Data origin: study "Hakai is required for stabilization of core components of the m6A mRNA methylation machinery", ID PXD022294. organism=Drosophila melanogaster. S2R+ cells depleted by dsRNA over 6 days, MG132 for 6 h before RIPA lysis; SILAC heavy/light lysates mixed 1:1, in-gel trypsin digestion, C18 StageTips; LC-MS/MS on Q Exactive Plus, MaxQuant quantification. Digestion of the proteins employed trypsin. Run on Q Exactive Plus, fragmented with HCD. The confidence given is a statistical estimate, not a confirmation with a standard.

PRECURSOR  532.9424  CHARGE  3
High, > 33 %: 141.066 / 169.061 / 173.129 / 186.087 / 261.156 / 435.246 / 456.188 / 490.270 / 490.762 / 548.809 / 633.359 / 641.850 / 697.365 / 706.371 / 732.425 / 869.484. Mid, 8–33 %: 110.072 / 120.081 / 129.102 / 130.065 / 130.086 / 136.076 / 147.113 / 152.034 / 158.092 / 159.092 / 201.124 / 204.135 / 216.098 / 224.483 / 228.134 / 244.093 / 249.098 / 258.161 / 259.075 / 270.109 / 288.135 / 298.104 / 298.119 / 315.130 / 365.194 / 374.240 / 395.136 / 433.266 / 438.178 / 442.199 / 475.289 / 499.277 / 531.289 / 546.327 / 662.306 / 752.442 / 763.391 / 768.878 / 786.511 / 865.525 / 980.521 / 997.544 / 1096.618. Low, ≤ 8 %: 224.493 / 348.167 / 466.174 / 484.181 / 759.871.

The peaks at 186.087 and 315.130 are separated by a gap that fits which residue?
gap=129.043; residue=glutamate (E); residue mass=129.043

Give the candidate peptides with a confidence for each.
#1 ANEWVQHVSATLGGK (very strong)

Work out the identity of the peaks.
imm H 110.07
y1-H2O 129.10
y1-NH3 130.09
y1 147.11
a2 158.09
imm W 159.09
b2-NH3 169.06
b2 186.09
y2 204.14
internal NE-CO 216.10
internal VQ 228.13
internal NE 244.09
y3 261.16
b3-NH3 298.10
b3 315.13
internal VQH 365.19
y4 374.24
y9^2+ 435.25
y5 475.29
b4-NH3 484.18
y10-H2O^2+ 490.27
y10-NH3^2+ 490.76
y10^2+ 499.28
y6 546.33
y11^2+ 548.81
y7 633.36
y12^2+ 641.85
y13-H2O^2+ 697.37
y13^2+ 706.37
y8 732.43
y14^2+ 763.39
y9 869.48
y10-NH3 980.52
y10 997.54
y11 1096.62

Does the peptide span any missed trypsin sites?
None present.

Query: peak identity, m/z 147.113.
The signal at m/z 147.113 is annotated y1: the last residue (K), charge 1+.

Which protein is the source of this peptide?
Alanine--tRNA ligase, cytoplasmic (AlaRS, Q9VLM8), residues 918 to 932.

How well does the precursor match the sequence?
By calculation the m/z is 532.9425, which means an error of -0.1 ppm.